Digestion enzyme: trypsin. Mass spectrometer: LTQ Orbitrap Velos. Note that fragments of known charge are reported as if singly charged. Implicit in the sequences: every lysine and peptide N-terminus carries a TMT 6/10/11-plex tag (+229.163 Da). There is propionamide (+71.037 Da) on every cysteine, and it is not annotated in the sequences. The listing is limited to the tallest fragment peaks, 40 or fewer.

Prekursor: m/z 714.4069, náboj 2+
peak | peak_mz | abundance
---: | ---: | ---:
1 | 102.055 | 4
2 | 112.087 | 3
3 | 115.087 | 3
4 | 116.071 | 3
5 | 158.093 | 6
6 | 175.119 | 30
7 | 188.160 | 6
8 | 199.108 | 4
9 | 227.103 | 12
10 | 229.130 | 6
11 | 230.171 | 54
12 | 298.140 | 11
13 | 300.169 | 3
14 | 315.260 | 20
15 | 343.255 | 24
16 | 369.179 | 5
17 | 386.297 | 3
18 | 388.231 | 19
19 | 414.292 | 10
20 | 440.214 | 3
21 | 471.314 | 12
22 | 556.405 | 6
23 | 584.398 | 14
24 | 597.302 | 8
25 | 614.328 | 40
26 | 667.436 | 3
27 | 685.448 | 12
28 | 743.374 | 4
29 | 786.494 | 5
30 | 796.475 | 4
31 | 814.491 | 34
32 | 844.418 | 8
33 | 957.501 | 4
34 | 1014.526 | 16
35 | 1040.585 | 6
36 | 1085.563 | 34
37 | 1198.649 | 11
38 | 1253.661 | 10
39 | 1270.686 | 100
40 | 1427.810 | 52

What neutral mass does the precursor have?
Computed: 1426.799 Da. Method: (m/z − 1.00728) × 2.

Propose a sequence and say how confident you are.
LAGLTEPEAAAR (confidence 99%)

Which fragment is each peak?
y_1+ 175.119 | y_4+ 388.231 | y_6+ 614.328 | y_7+ 743.374 | y_8+ 844.418 | y_9+ 957.501 | y_10+ 1014.526 | y_11+ 1085.563 | b_1+ 343.255 | b_2+ 414.292 | b_3+ 471.314 | b_4+ 584.398 | b_5+ 685.448 | b_6+ 814.491 | b_8+ 1040.585 | y_1-NH3+ 158.093 | y_2-NH3+ 229.130 | y_3-NH3+ 300.169 | y_6-NH3+ 597.302 | b_5-H2O+ 667.436 | b_6-H2O+ 796.475 | a_1+ 315.260 | a_2+ 386.297 | a_4+ 556.405 | a_6+ 786.494 | precursor+ 1427.810 | internal EP-CO 199.108 | internal EP 227.103 | internal PEA 298.140 | internal PEAA 369.179 | internal PEAAA 440.214 | immonium E 102.055 | immonium R-NH3 112.087 | intact tag 230.171

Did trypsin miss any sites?
No, none.

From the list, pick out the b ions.
b1, b2, b3, b4, b5, b6 and b8.

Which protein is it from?
Voltage-gated potassium channel KCNC3 (Kcnc3, Q63959), residues 116 to 127.